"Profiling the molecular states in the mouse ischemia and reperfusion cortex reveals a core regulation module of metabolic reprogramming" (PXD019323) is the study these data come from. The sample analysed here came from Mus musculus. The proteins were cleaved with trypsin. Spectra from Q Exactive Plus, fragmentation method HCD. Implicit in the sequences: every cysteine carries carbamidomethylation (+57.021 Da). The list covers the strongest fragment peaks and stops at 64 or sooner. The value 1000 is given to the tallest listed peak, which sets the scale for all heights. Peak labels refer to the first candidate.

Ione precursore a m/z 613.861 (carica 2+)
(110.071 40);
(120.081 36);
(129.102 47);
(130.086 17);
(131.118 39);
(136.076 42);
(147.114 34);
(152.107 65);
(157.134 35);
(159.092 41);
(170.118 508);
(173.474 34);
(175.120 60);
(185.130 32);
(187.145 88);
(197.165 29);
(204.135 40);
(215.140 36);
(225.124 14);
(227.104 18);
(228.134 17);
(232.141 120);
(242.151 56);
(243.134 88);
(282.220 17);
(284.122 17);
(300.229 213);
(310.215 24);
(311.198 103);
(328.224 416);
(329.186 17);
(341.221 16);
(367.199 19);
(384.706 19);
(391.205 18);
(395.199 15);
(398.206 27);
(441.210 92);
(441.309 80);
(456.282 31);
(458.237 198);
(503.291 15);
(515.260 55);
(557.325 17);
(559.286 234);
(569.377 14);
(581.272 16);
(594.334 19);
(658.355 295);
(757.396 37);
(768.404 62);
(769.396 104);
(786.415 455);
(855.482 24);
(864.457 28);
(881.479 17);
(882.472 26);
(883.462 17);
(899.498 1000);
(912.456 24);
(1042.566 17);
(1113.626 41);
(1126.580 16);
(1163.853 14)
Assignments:
175.12: y1 +R
232.14: y2 +G
458.24: y4 +PE
559.29: y5 +T
658.36: y6 +V
786.42: y7 +Q
899.50: y8 +L
1113.63: y9 +K(hib)
557.33: y9^2
328.22: b2 +LK(hib)
441.31: b3 +L
441.21: y4-17
768.40: y7-18
384.71: y7-18^2
882.47: y8-17
310.22: b2-18
311.20: b2-17
300.23: a2
227.10: internal PE
228.13: internal QV
242.15: internal LQ
329.19: internal QVT
341.22: internal LQV
456.28: internal K(hib)LQ
Peptide matches: {"LK(hib)LQVTPEGR": "90%"}
Modified residues: hydroxyisobutyrylation on K2
Formula: C54H95N15O17
Calculated monoisotopic mass: 1225.7030 Da
Intensity explained: 67%
Bond coverage: 8 of 9
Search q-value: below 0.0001
Organism: Mus musculus
Neutral mass: 1225.707 Da